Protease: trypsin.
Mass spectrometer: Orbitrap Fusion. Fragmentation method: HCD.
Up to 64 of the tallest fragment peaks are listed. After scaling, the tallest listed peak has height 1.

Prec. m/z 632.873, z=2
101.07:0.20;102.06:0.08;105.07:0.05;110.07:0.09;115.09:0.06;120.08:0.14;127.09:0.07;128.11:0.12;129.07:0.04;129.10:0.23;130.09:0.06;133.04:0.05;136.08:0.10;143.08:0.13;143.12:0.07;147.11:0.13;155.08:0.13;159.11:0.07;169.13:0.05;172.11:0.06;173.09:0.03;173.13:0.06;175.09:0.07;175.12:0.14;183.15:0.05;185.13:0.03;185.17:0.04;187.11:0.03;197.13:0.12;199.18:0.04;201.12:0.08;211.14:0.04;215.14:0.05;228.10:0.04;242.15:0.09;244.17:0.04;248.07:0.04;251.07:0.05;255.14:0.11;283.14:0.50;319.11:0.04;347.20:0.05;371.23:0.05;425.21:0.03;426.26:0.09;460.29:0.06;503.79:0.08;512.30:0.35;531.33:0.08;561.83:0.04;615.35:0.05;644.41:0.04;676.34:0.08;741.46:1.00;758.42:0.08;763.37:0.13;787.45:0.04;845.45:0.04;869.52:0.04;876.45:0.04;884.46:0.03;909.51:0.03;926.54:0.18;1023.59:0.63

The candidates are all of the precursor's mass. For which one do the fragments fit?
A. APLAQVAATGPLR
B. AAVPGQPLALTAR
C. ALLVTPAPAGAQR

Option B, AAVPGQPLALTAR. Totals of matched b and y ions: 1 for A, 13 for B and 2 for C.

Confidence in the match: confident
Peak assignments: 741.46 is y7+ | 1023.59 is y10+ | 283.14 is internal PGQ | 512.30 is y10++ | 101.07 is immonium Q | 926.54 is y9+ | 175.12 is y1+ | 155.08 is internal PG | 143.08 is b2+ | 197.13 is internal VP | 242.15 is b3+ | 426.26 is y8-H2O++ | 531.33 is y5+ | 503.79 is y10-NH3++ | 127.09 is internal PG-CO | 115.09 is a2+ | 347.20 is y3+ | 183.15 is internal PL-CO | 215.14 is internal LT | 371.23 is y7++ | 169.13 is internal VP-CO | 787.45 is b9-H2O+ | 561.83 is y11++ | 211.14 is internal PL | 869.52 is y8+ | 644.41 is y6+ | 173.09 is internal TA | 909.51 is y9-NH3+ | 185.13 is internal LA